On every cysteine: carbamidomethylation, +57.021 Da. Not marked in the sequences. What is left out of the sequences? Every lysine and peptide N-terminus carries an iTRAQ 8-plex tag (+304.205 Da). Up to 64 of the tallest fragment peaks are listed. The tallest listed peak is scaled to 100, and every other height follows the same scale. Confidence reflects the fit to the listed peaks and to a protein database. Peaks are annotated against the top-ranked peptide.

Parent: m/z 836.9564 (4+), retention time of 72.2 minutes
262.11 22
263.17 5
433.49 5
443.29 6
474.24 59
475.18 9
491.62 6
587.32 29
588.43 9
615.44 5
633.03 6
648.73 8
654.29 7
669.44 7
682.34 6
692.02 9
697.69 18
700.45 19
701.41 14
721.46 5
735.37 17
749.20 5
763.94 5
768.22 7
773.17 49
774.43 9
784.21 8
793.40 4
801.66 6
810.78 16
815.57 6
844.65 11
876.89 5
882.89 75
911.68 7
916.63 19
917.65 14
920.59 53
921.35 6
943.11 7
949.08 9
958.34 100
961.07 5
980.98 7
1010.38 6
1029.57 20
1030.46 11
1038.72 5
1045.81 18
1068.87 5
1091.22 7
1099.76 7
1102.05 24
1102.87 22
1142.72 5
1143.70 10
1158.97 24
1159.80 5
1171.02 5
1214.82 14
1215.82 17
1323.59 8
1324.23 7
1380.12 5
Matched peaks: 474.24: y(4), 587.32: y(5), 1158.97: b(14) 2+, 1102.05: b(13) 2+, 262.11: y(2), 1029.57: y(9), 700.45: y(6), 916.63: y(8), 1045.81: b(12) 2+, 917.65: y(8) isotope, 1030.46: y(9) isotope, 475.18: y(4) isotope, 588.43: y(5) isotope, 1323.59: b(17) 2+, 980.98: b(11) 2+, 815.57: y(7), 1142.72: y(10), 721.46: b(3)
Peptide: QQCLM[Oxidation]ALDTFKELLITDLLPDSR
How sure: 99%
Runners-up: none found
Chemical formula: C133[13C]14H246N36[15N]2O45S2 | Intensity explained: 33% | Bonds covered: 11 of 22 | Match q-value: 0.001 | From protein: CCAAT/enhancer-binding protein zeta (Cebpz, D3ZNU1) | Order taken from the database: Q1-C3, L4-K11, P20-D21, S22-R23

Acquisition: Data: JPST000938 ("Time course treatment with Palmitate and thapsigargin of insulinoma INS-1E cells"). This one is from Rattus rattus. Sample details: material: INS-1E insulinoma cells; strain: INS-1E. Protease used: trypsin. The measurements used LTQ Orbitrap Velos as the mass spectrometer and CID for fragmentation. Fragments were measured at unit resolution, so match them within 0.5 m/z.